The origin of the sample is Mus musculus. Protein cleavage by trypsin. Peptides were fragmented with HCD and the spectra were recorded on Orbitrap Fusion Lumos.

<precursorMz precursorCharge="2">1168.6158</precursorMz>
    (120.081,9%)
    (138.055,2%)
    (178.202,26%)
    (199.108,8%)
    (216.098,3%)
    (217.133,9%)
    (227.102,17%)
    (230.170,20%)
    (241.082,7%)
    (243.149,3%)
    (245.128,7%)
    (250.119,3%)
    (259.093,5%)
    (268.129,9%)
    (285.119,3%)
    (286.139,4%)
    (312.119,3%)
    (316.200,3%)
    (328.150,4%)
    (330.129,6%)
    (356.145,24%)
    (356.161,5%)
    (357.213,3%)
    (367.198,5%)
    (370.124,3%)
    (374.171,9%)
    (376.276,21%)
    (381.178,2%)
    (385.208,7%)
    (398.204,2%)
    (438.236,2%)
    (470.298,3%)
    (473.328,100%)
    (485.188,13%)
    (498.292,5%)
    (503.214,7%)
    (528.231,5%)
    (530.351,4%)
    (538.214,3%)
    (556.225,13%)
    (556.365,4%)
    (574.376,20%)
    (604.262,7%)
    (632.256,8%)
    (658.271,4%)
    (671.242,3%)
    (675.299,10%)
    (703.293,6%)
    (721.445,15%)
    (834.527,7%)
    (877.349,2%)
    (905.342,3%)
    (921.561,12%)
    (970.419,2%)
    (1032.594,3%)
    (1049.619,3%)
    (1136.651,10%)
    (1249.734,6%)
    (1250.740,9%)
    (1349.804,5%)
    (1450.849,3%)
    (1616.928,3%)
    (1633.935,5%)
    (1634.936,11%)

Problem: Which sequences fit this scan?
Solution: FPEEEAPSTVLSQSLFTPK[TMT6plex] (confident)

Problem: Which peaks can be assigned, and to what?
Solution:
| m/z | ion |
|---|---|
| 473.328 | y2 |
| 356.145 | int(PEE) |
| 376.276 | y1 |
| 574.376 | y3 |
| 230.170 | tag ion |
| 227.102 | int(PE) |
| 721.445 | y4 |
| 556.225 | int(PEEEA) |
| 485.188 | int(PEEE) |
| 921.561 | y6 |
| 675.299 | a6 |
| 1136.651 | y8 |
| 1250.740 | y9 isotope |
| 217.133 | a2 |
| 120.081 | immonium F |
| 374.171 | b3 |
| 268.129 | int(PST-H2O) |
| 632.256 | b5 |
| 199.108 | int(TP) |
| 503.214 | b4 |
| 245.128 | b2 |
| 385.208 | int(PSTV) |
| 604.262 | a5 |
| 834.527 | y5 |
| 241.082 | int(EE-H2O) |
| 703.293 | b6 |
| 1249.734 | y9 |
| 330.129 | int(EEA) |
| 1633.935 | y13 |
| 356.161 | b3-H2O |
| 498.292 | int(PSTVL) |
| 259.093 | int(EE) |
| 286.139 | int(PST) |
| 556.365 | y3-H2O |
| 1049.619 | y7 |
| 312.119 | int(EEA-H2O) |
| 216.098 | int(SQ) |
| 1032.594 | y7-NH3 |
| 970.419 | b9-H2O |